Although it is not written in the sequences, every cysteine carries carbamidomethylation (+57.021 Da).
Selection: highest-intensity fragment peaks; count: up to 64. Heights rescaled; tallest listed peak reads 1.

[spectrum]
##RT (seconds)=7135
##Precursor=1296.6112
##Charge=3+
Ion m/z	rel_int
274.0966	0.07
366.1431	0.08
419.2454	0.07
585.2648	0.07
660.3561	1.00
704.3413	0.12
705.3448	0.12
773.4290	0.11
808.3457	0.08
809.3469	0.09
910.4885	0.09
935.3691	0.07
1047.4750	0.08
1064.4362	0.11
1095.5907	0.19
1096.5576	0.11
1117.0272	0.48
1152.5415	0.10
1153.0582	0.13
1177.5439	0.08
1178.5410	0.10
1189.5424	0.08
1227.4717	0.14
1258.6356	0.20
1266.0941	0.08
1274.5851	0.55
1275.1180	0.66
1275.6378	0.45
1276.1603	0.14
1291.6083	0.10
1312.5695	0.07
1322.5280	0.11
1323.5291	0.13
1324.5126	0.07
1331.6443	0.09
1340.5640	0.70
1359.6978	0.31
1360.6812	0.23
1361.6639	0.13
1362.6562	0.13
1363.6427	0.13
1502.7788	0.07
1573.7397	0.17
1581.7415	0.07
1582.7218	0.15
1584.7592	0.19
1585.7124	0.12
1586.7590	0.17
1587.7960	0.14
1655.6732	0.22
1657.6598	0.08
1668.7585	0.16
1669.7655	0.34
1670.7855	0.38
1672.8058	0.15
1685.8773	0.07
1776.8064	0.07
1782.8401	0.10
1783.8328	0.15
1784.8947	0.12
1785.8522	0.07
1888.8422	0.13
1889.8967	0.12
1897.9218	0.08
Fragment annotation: y3 419.2454 | y6 660.3561 | y7 773.4290 | y8 910.4885 | y11 1095.5907 | y12 1258.6356 | y13 1359.6978 | y16 1685.8773 | y21++ 1117.0272 | y22++ 1152.5415 | y33+++ 1177.5439 | b9 935.3691 | b11 1227.4717 | b12 1340.5640 | b15 1655.6732 | b34++ 1783.8328 | y24-NH3++ 1266.0941 | y31-H2O++ 1670.7855 | b12-H2O 1322.5280 | b12-NH3 1323.5291
Interpretation: DNKDGSCSAEYIPFAPGDYDVNITYGGAHIPGSPFR (high, 90%)
Modifications: only the fixed ones; Intensity explained: 42%; Cleavages seen: 15 of 35; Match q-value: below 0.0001; Order not fixed by the main ion series: D1-K3, D4-A9, E10-Y11, P13-F14, P16-D20, V21-I23, G26-A28, P31-S33, F35-R36

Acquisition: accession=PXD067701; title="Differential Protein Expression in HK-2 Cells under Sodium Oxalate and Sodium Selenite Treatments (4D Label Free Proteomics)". In terms of species, the sample is from Homo sapiens. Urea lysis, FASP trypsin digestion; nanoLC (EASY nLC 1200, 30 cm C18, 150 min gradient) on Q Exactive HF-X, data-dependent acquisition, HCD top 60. Conditions of this sample: strain: HK-2; material: cells. Protease: trypsin. The spectra were recorded with HCD fragmentation.